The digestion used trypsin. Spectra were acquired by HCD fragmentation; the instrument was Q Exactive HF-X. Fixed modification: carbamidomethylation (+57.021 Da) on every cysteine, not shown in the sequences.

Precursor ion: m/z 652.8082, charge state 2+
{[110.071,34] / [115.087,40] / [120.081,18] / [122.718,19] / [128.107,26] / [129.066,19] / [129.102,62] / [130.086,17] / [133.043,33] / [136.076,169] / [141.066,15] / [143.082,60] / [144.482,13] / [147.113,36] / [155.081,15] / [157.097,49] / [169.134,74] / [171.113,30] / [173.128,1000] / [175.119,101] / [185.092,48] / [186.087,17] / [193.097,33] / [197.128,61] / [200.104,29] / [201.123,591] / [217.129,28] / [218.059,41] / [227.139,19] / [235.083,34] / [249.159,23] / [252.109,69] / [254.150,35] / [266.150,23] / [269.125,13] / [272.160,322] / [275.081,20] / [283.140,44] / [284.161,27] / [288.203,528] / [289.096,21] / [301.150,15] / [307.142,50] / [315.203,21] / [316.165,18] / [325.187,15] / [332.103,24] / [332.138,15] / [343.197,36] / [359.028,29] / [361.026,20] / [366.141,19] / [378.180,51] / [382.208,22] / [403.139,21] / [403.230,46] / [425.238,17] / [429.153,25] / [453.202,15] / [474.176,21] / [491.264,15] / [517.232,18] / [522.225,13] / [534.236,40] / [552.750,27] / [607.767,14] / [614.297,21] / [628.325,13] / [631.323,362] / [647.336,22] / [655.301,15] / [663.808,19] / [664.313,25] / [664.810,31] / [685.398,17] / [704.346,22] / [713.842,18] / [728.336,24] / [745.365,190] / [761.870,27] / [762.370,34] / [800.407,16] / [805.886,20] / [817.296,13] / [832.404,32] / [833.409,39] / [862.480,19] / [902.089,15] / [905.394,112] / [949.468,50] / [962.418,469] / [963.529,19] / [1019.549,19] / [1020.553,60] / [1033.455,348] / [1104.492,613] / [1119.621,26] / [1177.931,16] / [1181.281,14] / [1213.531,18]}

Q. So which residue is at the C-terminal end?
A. Arginine (R).

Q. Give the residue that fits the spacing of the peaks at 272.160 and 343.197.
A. Taking the difference yields 71.037, in agreement with alanine (A), residue mass 71.037.

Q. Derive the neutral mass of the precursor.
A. Subtract 1.00728 from the m/z and multiply the result by 2: 1303.602 Da.

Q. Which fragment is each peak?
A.
  175.119 y1 +R
  288.203 y2 +L
  403.230 y3 +D
  631.323 y5 +PM
  745.365 y6 +N
  905.394 y7 +C
  453.202 y7 2+
  962.418 y8 +G
  1033.455 y9 +A
  517.232 y9 2+
  1104.492 y10 +A
  552.750 y10 2+
  201.123 b2 +TV
  272.160 b3 +A
  343.197 b4 +A
  614.297 y5-NH3
  728.336 y6-NH3
  254.150 b3-H2O
  325.187 b4-H2O
  382.208 b5-H2O
  173.128 a2
  315.203 a4
  115.087 internal AA-CO
  129.066 internal AG
  143.082 internal AA
  171.113 internal VA
  200.104 internal AAG
  218.059 internal GC
  275.081 internal CN
  289.096 internal AGC
  332.103 internal GCN
  403.139 internal AGCN
  429.153 internal GCNP
  133.043 imm. C(cam)

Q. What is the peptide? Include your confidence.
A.
- TVAAGCNPMDLR (0.99)

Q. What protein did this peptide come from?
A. 60 kDa chaperonin (A0A0F7SNM6), residues 129 to 140.

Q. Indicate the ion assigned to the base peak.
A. Assignment for m/z 173.128: a2, i.e. the first 2 residues (TV), charge 1+, minus CO.